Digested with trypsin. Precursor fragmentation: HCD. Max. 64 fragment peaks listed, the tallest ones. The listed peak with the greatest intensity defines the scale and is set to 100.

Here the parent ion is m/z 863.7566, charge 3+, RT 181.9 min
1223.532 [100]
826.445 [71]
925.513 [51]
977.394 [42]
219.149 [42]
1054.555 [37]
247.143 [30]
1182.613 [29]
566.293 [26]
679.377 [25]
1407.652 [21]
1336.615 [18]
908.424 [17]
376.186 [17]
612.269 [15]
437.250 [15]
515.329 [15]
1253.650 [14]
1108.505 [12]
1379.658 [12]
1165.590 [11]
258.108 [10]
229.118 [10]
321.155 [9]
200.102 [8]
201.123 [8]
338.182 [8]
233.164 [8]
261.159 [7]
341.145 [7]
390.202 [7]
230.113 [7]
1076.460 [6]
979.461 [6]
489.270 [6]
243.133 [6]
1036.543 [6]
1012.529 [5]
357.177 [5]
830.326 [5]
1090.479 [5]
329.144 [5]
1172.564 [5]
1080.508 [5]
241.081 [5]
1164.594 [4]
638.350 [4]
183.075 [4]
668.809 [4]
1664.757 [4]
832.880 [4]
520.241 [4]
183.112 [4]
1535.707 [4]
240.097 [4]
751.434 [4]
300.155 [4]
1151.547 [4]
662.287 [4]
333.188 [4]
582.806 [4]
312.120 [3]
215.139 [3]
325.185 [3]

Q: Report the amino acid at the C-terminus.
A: R, that is, arginine.

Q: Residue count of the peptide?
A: The peptide is 21 residues long.

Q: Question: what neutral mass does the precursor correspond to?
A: Applying (m/z − 1.00728) × 3 yields 2588.248 Da.

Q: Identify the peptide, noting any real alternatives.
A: FVFNREDAEDLAQEVFIEVYR
Assignment confidence: near certain, 99%

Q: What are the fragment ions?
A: 1223.532 [b10], 826.445 [y6], 925.513 [y7], 219.149 [a2], 1054.555 [y8], 247.143 [b2], 1182.613 [y9], 566.293 [y4], 679.377 [y5], 1407.652 [b12], 1336.615 [b11], 908.424 [b7], 376.186 [int(EVF)], 612.269 [b10²⁺], 437.250 [y3], 1253.650 [y10], 1108.505 [b9], 1379.658 [a12], 1165.590 [y9-NH3], 258.108 [int(QE)], 229.118 [int(DL)], 321.155 [y2-NH3], 200.102 [int(AQ)], 201.123 [int(DL-CO)], 338.182 [y2], 233.164 [int(FI-CO)], 261.159 [int(FI)], 390.202 [int(FIE)], 230.113 [int(QE-CO)], 979.461 [b8], 489.270 [int(EVFI)], 243.133 [int(IE)], 1036.543 [y8-H2O], 357.177 [int(QEV)], 329.144 [int(AQE)], 1080.508 [a9], 1164.594 [y9-H2O], 668.809 [b11²⁺], 1664.757 [b14], 832.880 [b14²⁺], 1535.707 [b13], 240.097 [int(QE-H2O)], 300.155 [int(DLA)], 582.806 [y9-H2O²⁺], 215.139 [int(IE-CO)]

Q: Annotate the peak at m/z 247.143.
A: You are looking at b2 at m/z 247.143, which corresponds to the first 2 residues (FV), charge 1+.

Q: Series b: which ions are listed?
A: b2, b7, b8, b9, b10, b11, b12, b13 and b14.